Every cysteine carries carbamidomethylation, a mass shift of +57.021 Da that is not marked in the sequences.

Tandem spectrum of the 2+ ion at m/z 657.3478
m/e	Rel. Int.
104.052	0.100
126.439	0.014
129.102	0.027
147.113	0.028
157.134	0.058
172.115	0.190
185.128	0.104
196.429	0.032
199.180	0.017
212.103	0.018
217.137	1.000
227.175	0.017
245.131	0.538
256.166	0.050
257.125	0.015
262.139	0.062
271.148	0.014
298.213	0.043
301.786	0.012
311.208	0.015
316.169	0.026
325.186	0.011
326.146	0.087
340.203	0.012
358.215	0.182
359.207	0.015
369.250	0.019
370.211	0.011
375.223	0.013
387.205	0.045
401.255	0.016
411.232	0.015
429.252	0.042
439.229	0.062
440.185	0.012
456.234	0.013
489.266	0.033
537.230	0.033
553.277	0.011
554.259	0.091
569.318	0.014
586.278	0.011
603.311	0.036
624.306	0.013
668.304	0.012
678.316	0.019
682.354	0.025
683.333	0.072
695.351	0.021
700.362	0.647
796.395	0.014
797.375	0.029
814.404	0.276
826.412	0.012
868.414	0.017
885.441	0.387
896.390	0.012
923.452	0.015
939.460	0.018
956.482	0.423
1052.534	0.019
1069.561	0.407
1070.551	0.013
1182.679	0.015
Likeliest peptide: MILAANPNNIDK (confidence 99%)
Theoretical neutral mass: 1312.6809 Da; Error: +0.1 ppm; Matched intensity: 89%; Bonds covered: 10 of 11; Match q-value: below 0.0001; From protein: Inositol-1-monophosphatase (SMACR_00999, A0A8S8ZN28); Location: 23-34; Protein's organism: Sordaria macrospora; Residues the ladder does not order: M1-I2
Peak labels:
m/z 104.05: imm. M
m/z 129.10: y1-H2O
m/z 147.11: y1
m/z 157.13: internal LA-CO
m/z 185.13: internal LA
m/z 199.18: internal IL-CO
m/z 212.10: internal NP
m/z 217.14: a2
m/z 227.18: internal IL
m/z 245.13: b2
m/z 256.17: internal LAA
m/z 257.13: internal AAN
m/z 262.14: y2
m/z 298.21: internal ILA
m/z 326.15: internal NPN
m/z 340.20: b3-H2O
m/z 358.22: b3
m/z 369.25: internal ILAA
m/z 375.22: y3
m/z 401.26: a4
m/z 429.25: b4
m/z 439.23: internal PNNI
m/z 440.19: internal NPNN
m/z 489.27: y4
m/z 554.26: internal PNNID
m/z 586.28: y5-NH3
m/z 603.31: y5
m/z 682.35: y6-H2O
m/z 683.33: y6-NH3
m/z 700.36: y6
m/z 796.40: y7-H2O
m/z 797.38: y7-NH3
m/z 814.40: y7
m/z 868.41: y8-NH3
m/z 885.44: y8
m/z 956.48: y9
m/z 1052.53: y10-NH3
m/z 1069.56: y10

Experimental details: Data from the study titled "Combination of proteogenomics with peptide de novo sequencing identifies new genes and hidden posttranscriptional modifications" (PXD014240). Origin (species): Sordaria macrospora. The sample: strain: R19027 (wild type); genotype: wild type; genome: PRJNA391581; material: mycelium; time: 7 days; medium: BMM liquid medium; method: trypsin digestion, pH 8. The proteins had been digested by trypsin.